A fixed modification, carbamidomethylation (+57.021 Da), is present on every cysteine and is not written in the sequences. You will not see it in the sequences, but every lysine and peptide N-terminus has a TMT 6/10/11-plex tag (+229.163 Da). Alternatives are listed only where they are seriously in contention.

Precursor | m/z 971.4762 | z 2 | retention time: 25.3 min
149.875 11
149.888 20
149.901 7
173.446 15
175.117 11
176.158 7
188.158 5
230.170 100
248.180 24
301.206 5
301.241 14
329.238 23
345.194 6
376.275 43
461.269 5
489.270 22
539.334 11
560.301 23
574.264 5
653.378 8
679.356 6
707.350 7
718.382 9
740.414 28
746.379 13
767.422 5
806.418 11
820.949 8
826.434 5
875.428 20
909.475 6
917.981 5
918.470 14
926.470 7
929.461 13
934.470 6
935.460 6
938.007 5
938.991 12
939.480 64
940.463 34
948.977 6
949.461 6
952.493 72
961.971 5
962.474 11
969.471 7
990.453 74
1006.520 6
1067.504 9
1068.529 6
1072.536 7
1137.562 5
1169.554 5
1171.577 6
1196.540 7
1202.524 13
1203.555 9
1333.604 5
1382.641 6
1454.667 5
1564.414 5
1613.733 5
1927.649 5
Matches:
1. VCAWEDPDSNYK, probability 0.99
PTMs: only the fixed ones
Chemical formula: C80[13C]8H130N18[15N]2O27S
Precursor mass error: +1.8 ppm
Matched intensity: 56%
Bond coverage: 10 of 11
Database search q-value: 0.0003
Neutral mass: 1940.938 Da
Order not fixed by the main ion series: P7-D8
Fragment annotation: 230.17 is whole tag, 301.24 is a1, 329.24 is b1, 376.28 is y1, 461.27 is a2, 489.27 is b2, 539.33 is y2, 560.30 is b3, 653.38 is y3, 740.41 is y4, 746.38 is b4, 875.43 is b5, 934.47 is y6-H2O, 935.46 is y6-NH3, 952.49 is y6, 962.47 is precursor-H2O²⁺, 990.45 is b6, 1067.50 is y7, 1196.54 is y8, 1202.52 is b8, 1382.64 is y9, 1613.73 is y11

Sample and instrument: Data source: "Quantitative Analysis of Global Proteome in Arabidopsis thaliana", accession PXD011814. In terms of species, the sample is from Arabidopsis thaliana. Recorded for this sample: material: seedling. Protein cleavage by trypsin. Spectra were recorded on Q Exactive using HCD fragmentation.